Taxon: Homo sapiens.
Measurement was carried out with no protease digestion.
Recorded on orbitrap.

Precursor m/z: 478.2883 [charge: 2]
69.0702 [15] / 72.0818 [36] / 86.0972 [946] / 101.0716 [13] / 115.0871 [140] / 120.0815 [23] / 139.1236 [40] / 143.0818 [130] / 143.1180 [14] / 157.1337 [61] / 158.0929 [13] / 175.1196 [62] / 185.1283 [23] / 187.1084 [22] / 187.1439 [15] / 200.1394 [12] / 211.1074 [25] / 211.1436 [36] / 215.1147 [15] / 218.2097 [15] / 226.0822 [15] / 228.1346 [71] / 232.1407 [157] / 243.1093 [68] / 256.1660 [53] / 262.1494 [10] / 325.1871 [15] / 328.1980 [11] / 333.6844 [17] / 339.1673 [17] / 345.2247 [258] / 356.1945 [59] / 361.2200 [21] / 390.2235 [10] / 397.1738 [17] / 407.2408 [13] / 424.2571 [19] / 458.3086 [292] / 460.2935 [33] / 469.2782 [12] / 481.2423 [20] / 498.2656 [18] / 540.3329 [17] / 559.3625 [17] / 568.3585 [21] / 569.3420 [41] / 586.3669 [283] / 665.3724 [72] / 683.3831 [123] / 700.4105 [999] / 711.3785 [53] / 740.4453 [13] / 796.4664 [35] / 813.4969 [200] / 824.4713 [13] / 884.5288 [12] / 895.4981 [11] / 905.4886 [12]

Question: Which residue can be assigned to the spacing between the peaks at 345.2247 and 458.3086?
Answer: The match is leucine or isoleucine (L/I): gap 113.0839, residue mass 113.0841.

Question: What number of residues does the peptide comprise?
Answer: The peptide is 9 residues long.

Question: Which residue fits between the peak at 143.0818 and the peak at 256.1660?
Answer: For a gap of 113.0842, the match is leucine or isoleucine (L/I), with residue mass 113.0841.

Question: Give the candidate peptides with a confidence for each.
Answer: AAINQILGR
Confidence: near certain, 99%

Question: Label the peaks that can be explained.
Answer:
- L/I immonium, 86.0972
- Q immonium, 101.0716
- a2, 115.0871
- b2, 143.0818
- int AI-CO, 157.1337
- y1-NH3, 158.0929
- y1, 175.1196
- int AI, 185.1283
- int IN-CO, 200.1394
- y2-NH3, 215.1147
- int IN, 228.1346
- y2, 232.1407
- int NQ, 243.1093
- b3, 256.1660
- y3-NH3, 328.1980
- y3, 345.2247
- int INQ, 356.1945
- y4, 458.3086
- precursor-H2O^2, 469.2782
- b5-NH3, 481.2423
- b5, 498.2656
- y5-NH3, 569.3420
- y5, 586.3669
- y6-NH3, 683.3831
- y6, 700.4105
- y7-NH3, 796.4664
- y7, 813.4969
- y8, 884.5288